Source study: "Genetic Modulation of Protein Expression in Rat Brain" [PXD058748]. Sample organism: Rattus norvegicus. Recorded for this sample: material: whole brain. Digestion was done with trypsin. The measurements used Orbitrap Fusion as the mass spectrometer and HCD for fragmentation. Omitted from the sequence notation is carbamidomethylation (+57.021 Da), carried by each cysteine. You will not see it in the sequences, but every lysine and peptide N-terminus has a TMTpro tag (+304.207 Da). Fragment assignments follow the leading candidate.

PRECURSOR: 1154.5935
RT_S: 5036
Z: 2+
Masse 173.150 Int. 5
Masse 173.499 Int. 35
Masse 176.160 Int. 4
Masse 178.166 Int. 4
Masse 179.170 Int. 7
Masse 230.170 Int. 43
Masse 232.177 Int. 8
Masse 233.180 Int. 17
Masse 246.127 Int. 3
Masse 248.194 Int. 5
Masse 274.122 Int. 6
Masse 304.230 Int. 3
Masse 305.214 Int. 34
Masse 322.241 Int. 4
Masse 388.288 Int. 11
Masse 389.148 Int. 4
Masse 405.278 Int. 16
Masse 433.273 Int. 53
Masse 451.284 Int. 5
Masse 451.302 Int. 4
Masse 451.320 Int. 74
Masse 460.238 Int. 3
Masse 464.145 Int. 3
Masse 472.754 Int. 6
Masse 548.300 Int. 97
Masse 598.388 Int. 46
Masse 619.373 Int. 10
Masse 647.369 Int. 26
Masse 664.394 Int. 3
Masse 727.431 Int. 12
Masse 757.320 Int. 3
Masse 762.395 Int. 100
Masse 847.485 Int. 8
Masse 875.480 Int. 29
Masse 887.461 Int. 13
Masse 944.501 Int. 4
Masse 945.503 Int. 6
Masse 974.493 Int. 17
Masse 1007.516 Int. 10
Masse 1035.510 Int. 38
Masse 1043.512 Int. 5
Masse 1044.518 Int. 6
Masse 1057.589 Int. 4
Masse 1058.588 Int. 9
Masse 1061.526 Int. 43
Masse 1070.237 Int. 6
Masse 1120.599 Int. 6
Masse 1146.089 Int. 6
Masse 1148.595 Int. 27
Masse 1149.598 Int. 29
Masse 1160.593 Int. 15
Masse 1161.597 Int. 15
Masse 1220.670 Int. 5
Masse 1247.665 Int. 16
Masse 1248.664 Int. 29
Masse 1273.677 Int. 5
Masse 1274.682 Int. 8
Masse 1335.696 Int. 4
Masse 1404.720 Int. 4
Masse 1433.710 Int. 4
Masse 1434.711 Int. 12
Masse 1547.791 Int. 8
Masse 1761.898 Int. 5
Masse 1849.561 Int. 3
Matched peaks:
- 451.320: y1+ +K
- 598.388: y2+ +F
- 727.431: y3+ +E
- 887.461: y4+ +C
- 974.493: y5+ +S
- 1061.526: y6+ +S
- 1160.593: y7+ +V
- 1273.677: y8+ +L
- 1433.710: y9+ +C
- 433.273: b1+ +Q
- 548.300: b2+ +D
- 647.369: b3+ +V
- 762.395: b4+ +D
- 875.480: b5+ +L
- 1035.510: b6+ +C
- 1148.595: b7+ +L
- 1247.665: b8+ +V
- 1043.512: y6-H2O+
- 405.278: a1+
- 619.373: a3+
- 847.485: a5+
- 1007.516: a6+
- 1120.599: a7+
- 1146.089: prec-NH3++
- 246.127: internal LC-CO
- 274.122: internal LC
- 389.148: internal DLC
- 464.145: internal SSCE
- 305.214: tag ion
- 1044.518: y6-H2O+ isotope
- 1149.598: b7+ isotope
- 1161.597: y7+ isotope
- 1274.682: y8+ isotope
Candidate: QDVDLCLVSSCEFK
Confidence in the match: 99%
Elemental formula: C87[13C]14H164N20[15N]4O32S2
Mass error: -0.5 ppm
Cleavages seen: 13 of 13
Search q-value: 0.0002
Protein match: Microtubule-associated protein 1B (Map1b, P15205)
Protein positions: 2071-2084